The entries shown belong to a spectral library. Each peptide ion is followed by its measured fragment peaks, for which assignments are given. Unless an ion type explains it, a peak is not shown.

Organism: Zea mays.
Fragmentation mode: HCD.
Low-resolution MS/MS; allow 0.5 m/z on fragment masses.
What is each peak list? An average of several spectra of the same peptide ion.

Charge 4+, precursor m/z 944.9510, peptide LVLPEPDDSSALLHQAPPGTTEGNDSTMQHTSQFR
175.18 (59) "y1"
185.12 (351) "a2"
213.20 (434) "b2"
326.31 (55) "b3"
537.33 (79) "y4"
611.98 (96) "y10++"
638.47 (108) "y5"
698.02 (319) "y19+++"
775.49 (107) "y6"
809.99 (54) "y22+++"
892.35 (122) "b17++"
903.58 (73) "y7"
997.72 (175) "y18++"
1005.53 (57) "y28+++"
1034.52 (58) "y8"
1046.29 (999) "y19++"
1070.44 (220) "b21++ or y30-NH3+++"
1076.30 (730) "y30+++"
1081.79 (171) "y20++"
1119.03 (71) "y31+++"
1135.64 (196) "y9"
1136.67 (157) "y9 iso1"
1151.58 (278) "y32+++"
1189.23 (54) "y33+++"
1214.26 (102) "y22++"
1222.66 (61) "y10"
1223.68 (54) "y10 iso1"
1362.79 (96) "y25++"
Conf.: high

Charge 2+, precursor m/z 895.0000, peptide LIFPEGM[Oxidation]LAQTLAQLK
147.17 (113) "y1"
199.21 (691) "a2"
227.24 (767) "b2"
260.25 (150) "y2"
370.35 (58) "y3-H2O"
371.31 (85) "y3-NH3"
374.28 (113) "b3"
388.35 (93) "y3"
459.39 (186) "y4"
460.40 (59) "y4 iso1"
572.48 (99) "y5"
673.56 (167) "y6"
674.51 (66) "y6 iso1"
708.76 (999) "y13++"
782.25 (547) "y14++"
784.54 (76) "y7-NH3"
801.59 (177) "y7"
802.55 (80) "y7 iso1"
872.63 (330) "y8"
873.61 (152) "y8 iso1"
985.66 (180) "y9"
986.68 (110) "y9 iso1"
1189.73 (191) "y11"
1190.71 (133) "y11 iso1"
1318.77 (80) "y12"
1319.82 (69) "y12 iso1"
1415.85 (259) "y13"
1416.85 (249) "y13 iso1"
Conf.: high